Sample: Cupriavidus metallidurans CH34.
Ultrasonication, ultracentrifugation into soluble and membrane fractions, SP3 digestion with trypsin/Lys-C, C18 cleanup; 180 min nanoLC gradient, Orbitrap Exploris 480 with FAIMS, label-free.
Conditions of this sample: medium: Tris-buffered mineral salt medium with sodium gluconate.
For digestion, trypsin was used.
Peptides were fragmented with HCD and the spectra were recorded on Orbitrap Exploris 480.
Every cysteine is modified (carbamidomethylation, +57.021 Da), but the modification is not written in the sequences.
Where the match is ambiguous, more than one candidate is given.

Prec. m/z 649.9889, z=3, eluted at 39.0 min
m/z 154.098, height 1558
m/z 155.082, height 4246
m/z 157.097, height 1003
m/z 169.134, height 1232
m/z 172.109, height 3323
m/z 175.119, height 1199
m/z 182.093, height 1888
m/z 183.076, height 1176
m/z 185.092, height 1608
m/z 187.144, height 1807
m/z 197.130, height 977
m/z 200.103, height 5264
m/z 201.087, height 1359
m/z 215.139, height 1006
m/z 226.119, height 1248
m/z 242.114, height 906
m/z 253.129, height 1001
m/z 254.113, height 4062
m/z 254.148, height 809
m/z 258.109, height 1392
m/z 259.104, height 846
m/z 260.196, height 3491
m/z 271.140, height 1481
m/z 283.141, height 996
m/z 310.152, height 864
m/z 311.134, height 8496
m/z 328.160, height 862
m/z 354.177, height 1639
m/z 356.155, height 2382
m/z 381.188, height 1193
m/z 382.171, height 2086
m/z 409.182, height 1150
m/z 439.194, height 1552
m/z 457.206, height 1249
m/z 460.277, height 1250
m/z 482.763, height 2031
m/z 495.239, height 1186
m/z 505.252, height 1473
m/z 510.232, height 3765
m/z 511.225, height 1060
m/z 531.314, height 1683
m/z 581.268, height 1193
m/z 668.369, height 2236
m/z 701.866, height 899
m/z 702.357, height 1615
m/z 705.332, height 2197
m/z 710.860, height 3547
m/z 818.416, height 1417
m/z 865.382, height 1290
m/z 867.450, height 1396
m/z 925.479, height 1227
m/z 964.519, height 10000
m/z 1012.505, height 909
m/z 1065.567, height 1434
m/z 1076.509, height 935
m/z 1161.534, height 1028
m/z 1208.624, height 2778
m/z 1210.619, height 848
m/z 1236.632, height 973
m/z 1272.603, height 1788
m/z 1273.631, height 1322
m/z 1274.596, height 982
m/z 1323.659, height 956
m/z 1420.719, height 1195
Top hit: QAAGAEPSGNTPAQHAAEIK 0.99
Mods: none
Formula: C81H130N26O30
Theoretical neutral mass: 1946.9446 Da
Mass error: +0.1 ppm
Cleavages seen: 12 of 19
Protein's organism: Cupriavidus metallidurans
Termini: one end was not made by the enzyme
Stretches of unproven order: Q1-A2, A5-E6, G9-N10, P12-Q14, A17-E18, I19-K20
Assignments:
- y9, 964.519
- b4-NH3, 311.134
- b2, 200.103
- b3-NH3, 254.113
- b6-H2O, 510.232
- y14 2+, 710.860
- y2, 260.196
- a2, 172.109
- int PSGN, 356.155
- y6, 668.369
- b5-NH3, 382.171
- y9 2+, 482.763
- b2-H2O, 182.093
- y5, 531.314
- y14-NH3 2+, 702.357
- int PS, 185.092
- b3, 271.140
- int PAQHA, 505.252
- y10, 1065.567
- int GAE, 258.109
- int AE, 201.087
- b10-H2O, 865.382
- y4, 460.277
- int PSGNT, 457.206
- y14, 1420.719
- b5-H2O, 381.188
- b2-NH3, 183.076
- int HAAE, 409.182
- int PS-CO, 157.097
- b3-H2O, 253.129
- y12, 1236.632
- y13, 1323.659
- int PSG, 242.114
- y14-H2O 2+, 701.866
- b4-H2O, 310.152
- b4, 328.160
- int SGN, 259.104